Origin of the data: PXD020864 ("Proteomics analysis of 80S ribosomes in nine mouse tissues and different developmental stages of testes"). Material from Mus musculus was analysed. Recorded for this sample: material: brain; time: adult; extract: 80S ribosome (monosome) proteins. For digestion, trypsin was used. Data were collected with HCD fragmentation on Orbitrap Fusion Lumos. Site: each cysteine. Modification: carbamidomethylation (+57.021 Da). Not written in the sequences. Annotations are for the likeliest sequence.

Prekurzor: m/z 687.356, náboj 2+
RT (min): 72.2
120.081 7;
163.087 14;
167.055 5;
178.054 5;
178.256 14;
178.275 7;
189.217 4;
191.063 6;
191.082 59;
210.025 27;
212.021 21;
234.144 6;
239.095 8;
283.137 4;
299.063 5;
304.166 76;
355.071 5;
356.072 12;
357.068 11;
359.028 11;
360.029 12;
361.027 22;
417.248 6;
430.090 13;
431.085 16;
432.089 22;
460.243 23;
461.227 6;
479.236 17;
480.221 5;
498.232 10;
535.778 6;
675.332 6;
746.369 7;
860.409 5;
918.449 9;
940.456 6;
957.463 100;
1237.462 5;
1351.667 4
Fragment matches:
y9	957.463
b2	304.166
b1	191.082
y4	460.243
y9++	479.236
a1	163.087
int. PNASQ	498.232
y7	746.369
immonium F	120.081
b3	417.248
y2	234.144
y10++	535.778
y6	675.332
y8	860.409
Peptide call: [Carbamyl]-FLIPNASQPESK
Probability: 0.90
Modified residues: carbamylation on the N-terminus
Calculated monoisotopic mass: 1372.6987 Da
Matched intensity: 56%
Bond coverage: 8 of 11
Protein match: 14-3-3 protein zeta/delta (Ywhaz, P63101)
Position in protein: 104-115
Residues whose order the peaks leave open: S7-Q8, P9-E10, S11-K12